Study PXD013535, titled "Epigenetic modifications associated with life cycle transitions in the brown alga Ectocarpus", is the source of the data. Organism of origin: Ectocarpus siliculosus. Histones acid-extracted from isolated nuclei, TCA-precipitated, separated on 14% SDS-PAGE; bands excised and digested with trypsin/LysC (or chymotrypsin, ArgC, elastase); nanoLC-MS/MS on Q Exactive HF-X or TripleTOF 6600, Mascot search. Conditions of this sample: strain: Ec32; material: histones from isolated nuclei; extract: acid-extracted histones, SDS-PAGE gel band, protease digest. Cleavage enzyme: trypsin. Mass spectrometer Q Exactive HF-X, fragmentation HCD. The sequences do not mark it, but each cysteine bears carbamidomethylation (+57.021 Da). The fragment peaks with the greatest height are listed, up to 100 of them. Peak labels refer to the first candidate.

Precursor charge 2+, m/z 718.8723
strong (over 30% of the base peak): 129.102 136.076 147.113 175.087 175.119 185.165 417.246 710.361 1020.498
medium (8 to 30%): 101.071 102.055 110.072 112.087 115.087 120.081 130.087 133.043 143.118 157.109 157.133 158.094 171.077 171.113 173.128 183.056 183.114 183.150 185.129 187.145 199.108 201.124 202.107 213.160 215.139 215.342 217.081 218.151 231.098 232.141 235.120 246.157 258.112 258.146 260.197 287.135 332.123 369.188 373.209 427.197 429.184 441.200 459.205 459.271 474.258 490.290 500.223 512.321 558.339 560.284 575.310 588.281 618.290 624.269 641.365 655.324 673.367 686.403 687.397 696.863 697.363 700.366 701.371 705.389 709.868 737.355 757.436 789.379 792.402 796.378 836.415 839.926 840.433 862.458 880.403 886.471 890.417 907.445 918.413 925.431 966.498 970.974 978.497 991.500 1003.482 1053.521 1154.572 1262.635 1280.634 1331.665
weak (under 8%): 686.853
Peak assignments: 175.119 -> y1 +R | 417.246 -> y3 +IE | 796.378 -> y6 +YTD | 925.431 -> y7 +E | 1280.634 -> y10 +LLQ[Deamidated] | 512.321 -> b4 | 641.365 -> b5 +E | 1020.498 -> b8 +YTD | 1262.635 -> b10 +IE | 157.109 -> y1-H2O | 158.094 -> y1-NH3 | 287.135 -> y2-NH3 | 1003.482 -> b8-NH3 | 709.868 -> p-H2O++ | 710.361 -> p-NH3++ | 102.055 -> imm E | 112.087 -> imm R-NH3 | 136.076 -> imm Y
Best candidate: RLLQ[Deamidated]EYTDIER 95%
Mods: deamidation on Q4 | Molecular formula: C62H101N17O22 | Calculated mass: 1435.7307 Da | Precursor mass error: -0.5 ppm | Explained intensity: 29% | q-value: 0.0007 | Protein: Photosystem II 11 kDa protein (PSB, D8LJ72) | Taxon: Ectocarpus siliculosus | Neutral mass: 1435.730 Da | Residues whose order the peaks leave open: L2-Q4, Y6-D8, I9-E10